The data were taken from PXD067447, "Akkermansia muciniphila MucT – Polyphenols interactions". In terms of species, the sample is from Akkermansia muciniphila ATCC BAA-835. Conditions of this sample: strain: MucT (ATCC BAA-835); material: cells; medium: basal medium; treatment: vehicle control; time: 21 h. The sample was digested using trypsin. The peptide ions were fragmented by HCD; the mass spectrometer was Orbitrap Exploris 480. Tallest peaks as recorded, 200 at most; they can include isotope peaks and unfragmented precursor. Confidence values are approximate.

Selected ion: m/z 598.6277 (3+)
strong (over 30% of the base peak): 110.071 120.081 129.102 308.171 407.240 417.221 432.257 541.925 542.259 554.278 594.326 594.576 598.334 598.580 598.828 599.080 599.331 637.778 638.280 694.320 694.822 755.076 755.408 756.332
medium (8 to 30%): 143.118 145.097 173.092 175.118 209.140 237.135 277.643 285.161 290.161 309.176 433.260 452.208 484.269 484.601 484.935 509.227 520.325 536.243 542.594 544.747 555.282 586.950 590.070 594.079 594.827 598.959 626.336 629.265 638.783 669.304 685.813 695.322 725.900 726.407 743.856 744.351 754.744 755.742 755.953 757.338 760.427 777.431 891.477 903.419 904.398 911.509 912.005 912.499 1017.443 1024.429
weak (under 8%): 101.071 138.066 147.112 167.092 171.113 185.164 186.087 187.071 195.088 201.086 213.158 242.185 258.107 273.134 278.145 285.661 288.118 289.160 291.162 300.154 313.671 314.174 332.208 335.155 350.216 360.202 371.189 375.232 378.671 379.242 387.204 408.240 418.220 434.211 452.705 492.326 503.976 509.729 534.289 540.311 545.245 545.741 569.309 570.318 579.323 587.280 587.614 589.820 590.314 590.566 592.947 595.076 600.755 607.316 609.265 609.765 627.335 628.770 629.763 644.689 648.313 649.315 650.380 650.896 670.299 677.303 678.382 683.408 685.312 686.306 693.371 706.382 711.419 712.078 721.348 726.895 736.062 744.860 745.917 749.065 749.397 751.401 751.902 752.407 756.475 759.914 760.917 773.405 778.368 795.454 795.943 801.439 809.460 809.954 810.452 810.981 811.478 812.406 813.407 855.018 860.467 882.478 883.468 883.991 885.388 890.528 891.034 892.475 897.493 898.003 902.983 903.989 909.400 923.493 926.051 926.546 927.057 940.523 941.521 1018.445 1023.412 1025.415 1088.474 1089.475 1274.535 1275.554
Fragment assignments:
imm(H): 110.071
imm(F): 120.081
a2: 143.118
internal-HG-CO: 167.092
b2: 171.113
internal-EA-CO: 173.092
y1: 175.118
internal-VL-CO: 185.164
internal-AN: 186.087
internal-GE: 187.071
internal-HG: 195.088
internal-EA: 201.086
internal-HV-CO: 209.140
internal-VL: 213.158
internal-HV: 237.135
internal-GEA: 258.107
y5 2+: 277.643
y5 2+ 13C: 278.145
y2: 289.160
b3-H2O: 290.161
b3-H2O 13C: 291.162
internal-LGE: 300.154
b3: 308.171
b3 13C: 309.176
y6 2+: 335.155
internal-LHV: 350.216
y3: 360.202
internal-LGEA: 371.189
y7 2+: 378.671
a4: 379.242
b4: 407.240
b4 13C: 408.240
y4: 417.221
y4 13C: 418.220
y8 2+: 452.208
y8 2+ 13C: 452.705
a5: 492.326
y9 2+: 509.227
y9 2+ 13C: 509.729
b5: 520.325
y10-NH3 2+: 536.243
y15 3+: 541.925
y15 3+ 13C: 542.259
y15 3+ 13C2: 542.594
y10 2+: 544.747
y10 2+ 13C: 545.245
y5: 554.278
y5 13C: 555.282
parent-NH3 3+: 592.947
y11-NH3 2+: 600.755
y11 2+: 609.265
y11 2+ 13C: 609.765
y12-H2O 2+: 628.770
y12-NH3 2+: 629.265
y12-NH3 2+ 13C: 629.763
y12 2+: 637.778
y12 2+ 13C: 638.280
y12 2+ 13C2: 638.783
y6: 669.304
y13-H2O 2+: 685.312
y13-NH3 2+: 685.813
y13 2+: 694.320
y13 2+ 13C: 694.822
y13 2+ 13C2: 695.322
b7: 706.382
y14 2+: 743.856
y14 2+ 13C: 744.351
y7: 756.332
y7 13C: 757.338
b8: 777.431
y8-H2O: 885.388
b9: 891.477
b9 13C: 892.475
y8: 903.419
y9: 1017.443
y9 13C: 1018.445
y10: 1088.474
y10 13C: 1089.475
y12: 1274.535
Peptide candidates:
1) GLHVLGEANFSDHGANR 99%
Modifications: none
Explained intensity: 45%
Bonds covered: 15 of 16
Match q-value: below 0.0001
Species: Akkermansia muciniphila
Neutral mass: 1792.861 Da
Residues the ladder does not order: G1-L2
Apparently also in the isolation window: KGQEIVREPRPVEVFGHGISR/4 at m/z 598.33, with y3 375.232, y4 432.257, y6 626.336, y7 773.405, b7 811.478, b8 940.523